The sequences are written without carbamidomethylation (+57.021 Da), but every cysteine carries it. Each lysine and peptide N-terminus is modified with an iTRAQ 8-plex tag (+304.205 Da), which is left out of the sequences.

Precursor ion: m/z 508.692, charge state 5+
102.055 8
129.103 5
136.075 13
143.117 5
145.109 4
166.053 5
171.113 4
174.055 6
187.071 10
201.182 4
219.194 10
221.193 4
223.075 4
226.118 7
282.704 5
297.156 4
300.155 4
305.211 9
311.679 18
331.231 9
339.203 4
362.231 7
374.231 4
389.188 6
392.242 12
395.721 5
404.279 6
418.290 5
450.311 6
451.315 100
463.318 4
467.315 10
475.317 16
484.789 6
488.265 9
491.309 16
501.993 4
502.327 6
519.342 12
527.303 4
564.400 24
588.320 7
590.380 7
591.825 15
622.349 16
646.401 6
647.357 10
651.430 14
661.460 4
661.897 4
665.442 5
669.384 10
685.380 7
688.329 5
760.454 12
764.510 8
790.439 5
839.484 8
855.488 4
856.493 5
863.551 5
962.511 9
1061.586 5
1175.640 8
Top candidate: GLM[+15.9949]PAQGVTPQYLGELIK (90%)
Mods: oxidation on M3 | Elemental formula: C101[13C]14H191N27[15N]2O32S | Share of listed intensity explained: 39% | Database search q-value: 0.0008 | Protein's organism: Phaeodactylum tricornutum | Observed mass: 2538.424 Da
Annotated peaks:
451.32 → y(1)
564.40 → y(2)
475.32 → b(2)
622.35 → b(3)
136.08 → Y immonium
305.21 → tag ion
102.06 → E immonium
1175.64 → b(9)
362.23 → b(1)
790.44 → b(5)
863.55 → y(5)
688.33 → internal-PQYLGE
282.70 → y(2)++
300.16 → internal-LGE
297.16 → internal-PAQ

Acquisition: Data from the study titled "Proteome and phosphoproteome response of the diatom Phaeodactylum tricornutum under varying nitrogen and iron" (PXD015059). The sample originates from Phaeodactylum tricornutum. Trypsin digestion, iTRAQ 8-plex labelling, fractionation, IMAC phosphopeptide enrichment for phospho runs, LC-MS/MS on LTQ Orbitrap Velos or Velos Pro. The sample: material: cells. The peptides come from proteins digested with trypsin. Which instrument? LTQ Orbitrap Velos.